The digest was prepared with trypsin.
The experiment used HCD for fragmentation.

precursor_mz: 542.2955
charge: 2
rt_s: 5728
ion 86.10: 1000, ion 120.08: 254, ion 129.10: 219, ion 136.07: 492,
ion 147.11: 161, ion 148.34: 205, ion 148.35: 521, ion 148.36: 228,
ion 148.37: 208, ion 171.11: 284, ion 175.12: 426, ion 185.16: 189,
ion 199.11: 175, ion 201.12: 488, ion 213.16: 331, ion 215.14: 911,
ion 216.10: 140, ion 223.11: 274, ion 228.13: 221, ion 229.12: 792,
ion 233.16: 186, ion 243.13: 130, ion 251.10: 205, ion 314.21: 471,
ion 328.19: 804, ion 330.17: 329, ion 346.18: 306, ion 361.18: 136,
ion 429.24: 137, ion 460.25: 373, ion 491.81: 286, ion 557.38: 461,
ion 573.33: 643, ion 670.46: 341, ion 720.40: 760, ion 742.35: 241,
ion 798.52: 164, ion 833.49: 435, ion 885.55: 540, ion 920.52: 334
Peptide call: YSLFLVADR (99%)
Chemical formula: C51H78N12O14; Mass error: +0.4 ppm; Matched intensity: 38%; Backbone bonds with an ion: 7 of 8; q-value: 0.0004; Neutral mass: 1082.576 Da; Order not fixed by the main ion series: A7-D8
Labelled peaks:
| m/z | ion |
|---|---|
| 86.10 | imm. L/I |
| 120.08 | imm. F |
| 136.07 | imm. Y |
| 175.12 | y1 |
| 223.11 | a2 |
| 251.10 | b2 |
| 346.18 | b3-18 |
| 361.18 | y3 |
| 460.25 | y4 |
| 573.33 | y5 |
| 720.40 | y6 |
| 833.49 | y7 |
| 920.52 | y8 |